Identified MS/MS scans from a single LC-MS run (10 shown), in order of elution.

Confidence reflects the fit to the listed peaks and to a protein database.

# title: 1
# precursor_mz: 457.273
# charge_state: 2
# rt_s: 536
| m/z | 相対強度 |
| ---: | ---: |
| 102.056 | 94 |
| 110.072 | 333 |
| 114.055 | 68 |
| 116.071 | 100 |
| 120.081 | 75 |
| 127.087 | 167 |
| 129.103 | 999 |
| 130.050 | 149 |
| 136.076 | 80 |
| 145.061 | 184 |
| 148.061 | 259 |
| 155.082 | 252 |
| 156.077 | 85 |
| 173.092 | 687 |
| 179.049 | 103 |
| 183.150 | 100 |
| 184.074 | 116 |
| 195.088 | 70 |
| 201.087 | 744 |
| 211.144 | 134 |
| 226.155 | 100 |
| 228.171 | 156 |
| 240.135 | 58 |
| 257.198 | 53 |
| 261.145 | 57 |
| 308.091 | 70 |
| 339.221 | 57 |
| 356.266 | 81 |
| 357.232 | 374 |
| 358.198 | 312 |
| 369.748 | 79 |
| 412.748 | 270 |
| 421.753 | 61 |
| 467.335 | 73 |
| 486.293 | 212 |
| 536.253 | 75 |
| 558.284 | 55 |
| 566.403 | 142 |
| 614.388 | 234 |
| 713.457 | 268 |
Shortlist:
* AEVKKPLE | firm
Peak annotations: 148.061 [y1], 261.145 [y2], 358.198 [y3], 486.293 [y4], 614.388 [y5], 713.457 [y6], 357.232 [y6++], 421.753 [y7++], 201.087 [b2], 130.050 [y1-H2O], 412.748 [y7-H2O++], 173.092 [a2], 183.150 [internal-PL-CO], 211.144 [internal-PL], 226.155 [internal-KP], 228.171 [internal-VK], 257.198 [internal-KK], 356.266 [internal-VKK], 467.335 [internal-KKPL], 102.056 [E immonium]

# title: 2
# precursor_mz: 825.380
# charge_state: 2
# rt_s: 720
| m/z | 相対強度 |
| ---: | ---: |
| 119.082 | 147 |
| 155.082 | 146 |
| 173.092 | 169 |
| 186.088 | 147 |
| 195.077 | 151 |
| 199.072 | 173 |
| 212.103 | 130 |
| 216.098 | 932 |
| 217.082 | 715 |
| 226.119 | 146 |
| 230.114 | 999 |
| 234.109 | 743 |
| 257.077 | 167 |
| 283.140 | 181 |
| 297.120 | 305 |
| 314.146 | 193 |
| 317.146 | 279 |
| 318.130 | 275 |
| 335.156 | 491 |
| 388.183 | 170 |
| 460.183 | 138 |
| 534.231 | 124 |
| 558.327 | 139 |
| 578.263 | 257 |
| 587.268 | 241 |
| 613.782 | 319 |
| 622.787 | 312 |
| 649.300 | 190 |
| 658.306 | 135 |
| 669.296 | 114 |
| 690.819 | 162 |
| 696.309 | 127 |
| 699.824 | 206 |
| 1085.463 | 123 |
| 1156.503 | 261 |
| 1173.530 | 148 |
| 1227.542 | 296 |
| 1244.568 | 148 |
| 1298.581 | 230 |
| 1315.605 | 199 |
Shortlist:
* QGQYVHTGSSGAAATQS | good
Peak annotations: 234.109 [y2], 335.156 [y3], 186.088 [b2], 314.146 [b3], 1173.530 [b12], 587.268 [b12++], 1244.568 [b13], 622.787 [b13++], 1315.605 [b14], 658.306 [b14++], 216.098 [y2-H2O], 217.082 [y2-NH3], 317.146 [y3-H2O], 318.130 [y3-NH3], 388.183 [y4-H2O], 297.120 [b3-NH3], 460.183 [b4-NH3], 696.309 [b6-NH3], 1085.463 [b11-NH3], 1156.503 [b12-NH3], 578.263 [b12-H2O++], 1227.542 [b13-NH3], 613.782 [b13-H2O++], 1298.581 [b14-NH3], 649.300 [b14-H2O++], 699.824 [b15-H2O++], 155.082 [internal-AT-H2O], 173.092 [internal-AT], 212.103 [internal-TQ-H2O], 230.114 [internal-TQ]

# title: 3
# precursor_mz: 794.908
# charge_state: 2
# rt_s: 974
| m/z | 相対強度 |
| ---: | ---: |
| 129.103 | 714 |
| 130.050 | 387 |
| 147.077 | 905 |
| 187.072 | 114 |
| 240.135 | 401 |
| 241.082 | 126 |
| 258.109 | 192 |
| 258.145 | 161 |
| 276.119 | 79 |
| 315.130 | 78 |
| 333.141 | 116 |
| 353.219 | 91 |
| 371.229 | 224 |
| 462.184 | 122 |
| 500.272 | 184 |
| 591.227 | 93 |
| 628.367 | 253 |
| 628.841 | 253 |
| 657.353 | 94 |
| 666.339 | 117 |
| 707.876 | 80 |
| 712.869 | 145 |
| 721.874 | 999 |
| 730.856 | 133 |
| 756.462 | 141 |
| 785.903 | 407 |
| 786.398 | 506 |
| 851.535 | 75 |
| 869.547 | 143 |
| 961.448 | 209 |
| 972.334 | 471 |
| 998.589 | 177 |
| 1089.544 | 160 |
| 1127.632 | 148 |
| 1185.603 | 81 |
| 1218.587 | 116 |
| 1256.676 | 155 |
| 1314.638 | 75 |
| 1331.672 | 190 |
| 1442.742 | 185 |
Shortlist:
* KEIEKKLEEEGEQ | firm
Peak annotations: 147.077 [y1], 276.119 [y2], 333.141 [y3], 462.184 [y4], 591.227 [y5], 961.448 [y8], 1089.544 [y9], 1218.587 [y10], 1331.672 [y11], 666.339 [y11++], 730.856 [y12++], 258.145 [b2], 371.229 [b3], 500.272 [b4], 628.367 [b5], 756.462 [b6], 869.547 [b7], 998.589 [b8], 1127.632 [b9], 1256.676 [b10], 628.841 [b10++], 657.353 [b11++], 1442.742 [b12], 721.874 [b12++], 130.050 [y1-NH3], 258.109 [y2-H2O], 315.130 [y3-H2O], 1314.638 [y11-NH3], 240.135 [b2-H2O], 353.219 [b3-H2O], 851.535 [b7-H2O], 712.869 [b12-H2O++], 785.903 [prec-H2O++], 786.398 [prec-NH3++], 187.072 [internal-EG]

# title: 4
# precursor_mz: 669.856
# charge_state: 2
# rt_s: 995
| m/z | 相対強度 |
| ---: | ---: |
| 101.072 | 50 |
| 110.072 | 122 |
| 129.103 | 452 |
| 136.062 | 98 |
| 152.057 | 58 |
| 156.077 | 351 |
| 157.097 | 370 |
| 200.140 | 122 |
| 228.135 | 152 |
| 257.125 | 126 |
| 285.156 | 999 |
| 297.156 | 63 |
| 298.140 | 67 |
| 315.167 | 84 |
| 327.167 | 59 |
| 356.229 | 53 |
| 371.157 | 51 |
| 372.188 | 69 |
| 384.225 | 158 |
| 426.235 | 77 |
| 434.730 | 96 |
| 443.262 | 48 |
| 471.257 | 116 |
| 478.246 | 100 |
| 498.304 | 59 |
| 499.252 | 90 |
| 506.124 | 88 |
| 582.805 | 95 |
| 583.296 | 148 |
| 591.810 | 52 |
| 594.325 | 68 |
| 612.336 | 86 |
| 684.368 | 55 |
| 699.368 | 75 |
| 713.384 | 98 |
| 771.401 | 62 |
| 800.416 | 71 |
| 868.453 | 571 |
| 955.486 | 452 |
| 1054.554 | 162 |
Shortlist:
* GVQVSPSGEKITH | firm
Peak annotations: 156.077 [y1], 257.125 [y2], 498.304 [y4], 684.368 [y6], 771.401 [y7], 868.453 [y8], 434.730 [y8++], 955.486 [y9], 478.246 [y9++], 1054.554 [y10], 591.810 [y11++], 157.097 [b2], 285.156 [b3], 384.225 [b4], 471.257 [b5], 582.805 [y11-H2O++], 583.296 [y11-NH3++], 129.103 [a2], 356.229 [a4], 443.262 [a5], 200.140 [internal-VQ-CO], 228.135 [internal-VQ], 297.156 [internal-QVS-H2O], 315.167 [internal-QVS], 371.157 [internal-PSGE], 499.252 [internal-PSGEK], 612.336 [internal-PSGEKI], 101.072 [Q immonium], 110.072 [H immonium]

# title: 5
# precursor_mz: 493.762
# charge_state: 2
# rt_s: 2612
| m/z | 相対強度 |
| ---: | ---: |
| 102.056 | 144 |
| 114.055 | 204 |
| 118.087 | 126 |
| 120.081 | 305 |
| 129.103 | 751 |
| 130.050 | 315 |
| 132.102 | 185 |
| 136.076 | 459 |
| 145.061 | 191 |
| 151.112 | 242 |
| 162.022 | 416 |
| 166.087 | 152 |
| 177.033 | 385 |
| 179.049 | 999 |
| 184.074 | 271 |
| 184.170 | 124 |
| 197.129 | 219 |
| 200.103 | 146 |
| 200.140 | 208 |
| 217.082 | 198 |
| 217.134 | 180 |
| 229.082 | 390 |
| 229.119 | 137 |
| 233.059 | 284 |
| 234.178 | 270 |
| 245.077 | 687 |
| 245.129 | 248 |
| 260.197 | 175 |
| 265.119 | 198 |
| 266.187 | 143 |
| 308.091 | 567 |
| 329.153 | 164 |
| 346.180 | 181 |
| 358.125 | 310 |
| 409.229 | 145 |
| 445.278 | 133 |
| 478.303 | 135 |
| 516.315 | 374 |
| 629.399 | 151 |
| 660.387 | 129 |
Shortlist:
* [+42.0106]-ADEIAKAQV | firm
Peak annotations: 118.087 [y1], 445.278 [y4], 516.315 [y5], 629.399 [y6], 114.055 [b1], 229.082 [b2], 358.125 [b3], 229.119 [y2-NH3], 102.056 [E immonium]

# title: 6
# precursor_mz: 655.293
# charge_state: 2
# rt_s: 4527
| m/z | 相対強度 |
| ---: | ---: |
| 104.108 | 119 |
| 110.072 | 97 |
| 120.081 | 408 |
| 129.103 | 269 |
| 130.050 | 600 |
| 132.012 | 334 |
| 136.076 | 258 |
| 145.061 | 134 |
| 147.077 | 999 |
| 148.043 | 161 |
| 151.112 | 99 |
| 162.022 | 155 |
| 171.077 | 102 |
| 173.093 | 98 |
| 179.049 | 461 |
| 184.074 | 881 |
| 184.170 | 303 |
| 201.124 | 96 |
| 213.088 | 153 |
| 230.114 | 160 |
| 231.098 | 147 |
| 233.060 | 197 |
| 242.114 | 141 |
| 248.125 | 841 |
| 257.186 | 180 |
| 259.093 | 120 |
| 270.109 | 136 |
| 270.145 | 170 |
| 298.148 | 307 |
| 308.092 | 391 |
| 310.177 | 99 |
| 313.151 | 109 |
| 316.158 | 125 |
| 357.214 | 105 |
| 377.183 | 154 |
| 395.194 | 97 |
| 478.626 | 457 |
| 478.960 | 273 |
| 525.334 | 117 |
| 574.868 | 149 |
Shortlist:
* ADGPDMQSLFTQ | good
Peak annotations: 147.077 [y1], 248.125 [y2], 395.194 [y3], 130.050 [y1-NH3], 230.114 [y2-H2O], 231.098 [y2-NH3], 377.183 [y3-H2O], 270.109 [internal-DGP], 120.081 [F immonium]

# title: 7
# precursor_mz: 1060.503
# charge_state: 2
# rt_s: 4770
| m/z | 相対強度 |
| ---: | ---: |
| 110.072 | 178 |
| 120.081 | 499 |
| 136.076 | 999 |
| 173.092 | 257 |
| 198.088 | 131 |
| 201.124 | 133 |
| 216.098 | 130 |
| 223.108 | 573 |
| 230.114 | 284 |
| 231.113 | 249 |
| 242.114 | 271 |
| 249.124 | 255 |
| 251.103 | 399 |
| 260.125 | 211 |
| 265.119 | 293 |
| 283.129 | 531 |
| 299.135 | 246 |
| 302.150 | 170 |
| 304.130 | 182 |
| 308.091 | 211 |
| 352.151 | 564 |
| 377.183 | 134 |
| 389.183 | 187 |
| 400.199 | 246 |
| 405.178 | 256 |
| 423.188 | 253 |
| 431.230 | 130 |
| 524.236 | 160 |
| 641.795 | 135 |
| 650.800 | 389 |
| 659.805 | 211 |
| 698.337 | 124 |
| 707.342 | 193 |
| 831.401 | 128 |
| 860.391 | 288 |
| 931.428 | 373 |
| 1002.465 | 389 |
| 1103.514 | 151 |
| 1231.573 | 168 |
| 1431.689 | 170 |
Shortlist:
* YVHTGSSGAAATQSLFTASYT | good
Peak annotations: 283.129 [y2], 400.199 [b3], 860.391 [b9], 931.428 [b10], 1002.465 [b11], 1103.514 [b12], 1231.573 [b13], 659.805 [b14++], 1431.689 [b15], 265.119 [y2-H2O], 352.151 [y3-H2O], 423.188 [y4-H2O], 524.236 [y5-H2O], 650.800 [b14-H2O++], 707.342 [b15-H2O++], 831.401 [b17-H2O++], 173.092 [internal-AT], 198.088 [internal-QS-H2O], 201.124 [internal-SL], 216.098 [internal-QS], 223.108 [internal-SY-CO], 230.114 [internal-TQ], 231.113 [internal-FT-H2O], 242.114 [internal-TAS-H2O], 249.124 [internal-FT], 251.103 [internal-SY], 260.125 [internal-TAS], 110.072 [H immonium], 120.081 [F immonium], 136.076 [Y immonium]

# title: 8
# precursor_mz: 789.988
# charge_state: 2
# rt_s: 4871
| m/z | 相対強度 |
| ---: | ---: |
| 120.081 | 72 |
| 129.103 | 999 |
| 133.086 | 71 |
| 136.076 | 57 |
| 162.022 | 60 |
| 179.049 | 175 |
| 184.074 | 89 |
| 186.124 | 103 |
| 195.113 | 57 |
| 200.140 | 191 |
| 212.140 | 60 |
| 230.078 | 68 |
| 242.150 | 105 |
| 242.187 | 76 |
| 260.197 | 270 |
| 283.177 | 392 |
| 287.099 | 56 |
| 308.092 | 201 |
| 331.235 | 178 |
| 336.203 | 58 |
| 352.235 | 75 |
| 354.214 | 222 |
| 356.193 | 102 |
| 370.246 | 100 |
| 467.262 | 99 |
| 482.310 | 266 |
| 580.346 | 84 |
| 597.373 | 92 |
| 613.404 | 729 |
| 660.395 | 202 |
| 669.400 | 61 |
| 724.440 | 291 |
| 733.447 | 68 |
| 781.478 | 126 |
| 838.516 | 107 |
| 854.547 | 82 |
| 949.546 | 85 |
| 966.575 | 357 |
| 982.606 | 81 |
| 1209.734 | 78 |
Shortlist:
* KLQNLQLQPGKAKL | firm
Peak annotations: 260.197 [y2], 331.235 [y3], 613.404 [y6], 854.547 [y8], 982.606 [y9], 1209.734 [y11], 669.400 [y12++], 242.187 [b2], 370.246 [b3], 597.373 [b5], 838.516 [b7], 966.575 [b8], 660.395 [b12++], 724.440 [b13++], 352.235 [b3-H2O], 467.262 [b4-NH3], 580.346 [b5-NH3], 949.546 [b8-NH3], 781.478 [prec-NH3++], 186.124 [internal-GK], 200.140 [internal-KA], 242.150 [internal-LQ], 283.177 [internal-PGK], 354.214 [internal-PGKA], 356.193 [internal-LQN], 482.310 [internal-PGKAK]

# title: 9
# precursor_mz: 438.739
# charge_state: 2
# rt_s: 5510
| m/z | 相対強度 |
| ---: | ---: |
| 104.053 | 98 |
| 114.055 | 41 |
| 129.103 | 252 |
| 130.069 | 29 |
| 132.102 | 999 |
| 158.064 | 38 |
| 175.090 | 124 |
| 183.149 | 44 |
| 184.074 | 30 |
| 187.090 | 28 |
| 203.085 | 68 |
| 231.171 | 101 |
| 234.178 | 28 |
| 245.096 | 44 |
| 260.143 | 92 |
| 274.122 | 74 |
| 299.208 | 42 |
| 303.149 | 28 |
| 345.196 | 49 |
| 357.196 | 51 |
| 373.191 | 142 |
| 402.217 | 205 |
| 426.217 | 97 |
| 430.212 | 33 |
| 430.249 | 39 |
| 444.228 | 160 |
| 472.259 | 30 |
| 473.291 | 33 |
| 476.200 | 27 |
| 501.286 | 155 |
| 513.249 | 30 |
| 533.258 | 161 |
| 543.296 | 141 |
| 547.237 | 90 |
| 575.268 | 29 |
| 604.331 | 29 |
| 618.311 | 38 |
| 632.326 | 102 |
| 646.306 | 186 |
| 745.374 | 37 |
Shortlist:
* [+42.0106]-AMKAVCVL | firm
Peak annotations: 132.102 [y1], 231.171 [y2], 114.055 [b1], 245.096 [b2], 373.191 [b3], 444.228 [b4], 543.296 [b5], 646.306 [b6], 745.374 [b7], 426.217 [b4-H2O], 345.196 [a3], 618.311 [a6], 175.090 [internal-VC-CO], 203.085 [internal-VC], 260.143 [internal-MK], 274.122 [internal-AVC], 299.208 [internal-KAV], 402.217 [internal-KAVC], 430.249 [internal-MKAV], 104.053 [M immonium]

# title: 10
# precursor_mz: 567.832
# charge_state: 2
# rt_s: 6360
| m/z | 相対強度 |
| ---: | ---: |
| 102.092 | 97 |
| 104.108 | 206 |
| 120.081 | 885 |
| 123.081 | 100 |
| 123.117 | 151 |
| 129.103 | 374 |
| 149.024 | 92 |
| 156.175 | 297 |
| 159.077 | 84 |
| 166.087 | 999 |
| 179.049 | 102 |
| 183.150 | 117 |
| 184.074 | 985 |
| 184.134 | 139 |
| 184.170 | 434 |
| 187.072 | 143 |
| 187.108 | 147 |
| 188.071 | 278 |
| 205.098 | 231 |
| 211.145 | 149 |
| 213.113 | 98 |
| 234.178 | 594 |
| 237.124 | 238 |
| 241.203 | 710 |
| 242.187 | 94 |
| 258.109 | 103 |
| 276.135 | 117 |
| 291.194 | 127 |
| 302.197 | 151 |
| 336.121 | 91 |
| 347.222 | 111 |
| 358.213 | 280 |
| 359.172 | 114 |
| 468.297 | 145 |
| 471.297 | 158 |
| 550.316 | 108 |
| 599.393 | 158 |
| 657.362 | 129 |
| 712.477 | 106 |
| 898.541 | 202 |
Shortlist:
* KLPIFIADAF | firm
Peak annotations: 166.087 [y1], 237.124 [y2], 242.187 [b2], 599.393 [b5], 712.477 [b6], 898.541 [b8], 291.194 [b5-H2O++], 258.109 [internal-ADA], 358.213 [internal-PIF], 471.297 [internal-LPIF], 657.362 [internal-PIFIAD], 120.081 [F immonium]

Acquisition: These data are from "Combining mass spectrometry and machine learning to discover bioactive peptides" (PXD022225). The analysed material came from Mus musculus. Protease digestion: not performed. Fragmentation technique: HCD.